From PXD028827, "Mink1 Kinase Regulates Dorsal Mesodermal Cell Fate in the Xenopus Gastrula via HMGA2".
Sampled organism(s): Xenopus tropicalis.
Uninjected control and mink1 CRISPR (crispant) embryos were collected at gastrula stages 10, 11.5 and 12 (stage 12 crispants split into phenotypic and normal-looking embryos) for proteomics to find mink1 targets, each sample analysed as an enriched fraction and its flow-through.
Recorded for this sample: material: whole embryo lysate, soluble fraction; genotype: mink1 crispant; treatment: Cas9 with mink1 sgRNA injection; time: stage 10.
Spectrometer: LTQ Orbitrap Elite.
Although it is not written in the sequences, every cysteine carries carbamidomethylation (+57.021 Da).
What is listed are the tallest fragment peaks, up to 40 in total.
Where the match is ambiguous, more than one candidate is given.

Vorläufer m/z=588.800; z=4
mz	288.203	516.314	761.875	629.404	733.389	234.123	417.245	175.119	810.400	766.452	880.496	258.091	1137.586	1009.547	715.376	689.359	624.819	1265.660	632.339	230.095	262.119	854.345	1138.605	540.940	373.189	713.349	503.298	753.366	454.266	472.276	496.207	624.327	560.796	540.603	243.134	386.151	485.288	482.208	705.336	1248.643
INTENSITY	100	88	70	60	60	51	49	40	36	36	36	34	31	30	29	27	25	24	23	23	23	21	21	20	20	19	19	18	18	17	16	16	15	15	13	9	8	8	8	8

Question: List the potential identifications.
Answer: NFKIETPPCQQENHLVELR (very high, 99%)

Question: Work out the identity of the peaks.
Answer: y1 175.119, int PC-CO 230.095, a2 234.123, int IE 243.134, int PC 258.091, b2 262.119, y2 288.203, b3-NH3 373.189, int PCQ 386.151, y3 417.245, int KIET 472.276, b4-H2O 485.288, b4 503.298, y4 516.314, y13^3+ 540.603, y13^3+ isotope 540.940, y9-NH3^2+ 560.796, y10-H2O^2+ 624.327, y10-NH3^2+ 624.819, y5 629.404, b5 632.339, y11^2+ 713.349, b6-H2O 715.376, b6 733.389, y12-NH3^2+ 753.366, y12^2+ 761.875, y6 766.452, y13^2+ 810.400, y7 880.496, y8 1009.547, y10-NH3 1248.643, y10 1265.660

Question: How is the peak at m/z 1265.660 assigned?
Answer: That peak, m/z 1265.660, is y10: the last 10 residues (QQENHLVELR), charge 1+.

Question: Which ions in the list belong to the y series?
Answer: y1, y2, y3, y4, y5, y6, y7, y8, y10, y11, y12 and y13.

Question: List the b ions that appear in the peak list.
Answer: b2, b4, b5 and b6.